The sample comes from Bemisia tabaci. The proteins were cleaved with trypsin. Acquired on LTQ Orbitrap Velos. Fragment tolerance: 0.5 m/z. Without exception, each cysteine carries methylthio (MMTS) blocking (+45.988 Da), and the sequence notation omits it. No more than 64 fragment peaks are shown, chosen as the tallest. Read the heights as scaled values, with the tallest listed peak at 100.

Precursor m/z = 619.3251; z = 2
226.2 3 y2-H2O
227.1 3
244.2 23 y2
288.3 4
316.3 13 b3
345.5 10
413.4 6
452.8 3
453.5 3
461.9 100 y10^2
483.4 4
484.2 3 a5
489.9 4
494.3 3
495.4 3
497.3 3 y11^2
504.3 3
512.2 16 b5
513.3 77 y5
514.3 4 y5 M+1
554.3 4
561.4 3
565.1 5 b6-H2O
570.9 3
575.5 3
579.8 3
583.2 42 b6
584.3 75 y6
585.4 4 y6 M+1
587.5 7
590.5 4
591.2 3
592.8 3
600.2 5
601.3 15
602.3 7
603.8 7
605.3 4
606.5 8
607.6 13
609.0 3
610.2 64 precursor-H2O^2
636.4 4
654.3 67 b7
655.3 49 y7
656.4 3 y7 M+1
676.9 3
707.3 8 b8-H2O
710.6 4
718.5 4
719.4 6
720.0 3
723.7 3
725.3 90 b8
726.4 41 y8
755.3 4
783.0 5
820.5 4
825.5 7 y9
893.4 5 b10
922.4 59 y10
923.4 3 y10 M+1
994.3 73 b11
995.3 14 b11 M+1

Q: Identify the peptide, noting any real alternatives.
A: [+42.0106]-SDAPVAAAPATPK
Confidence: 0.99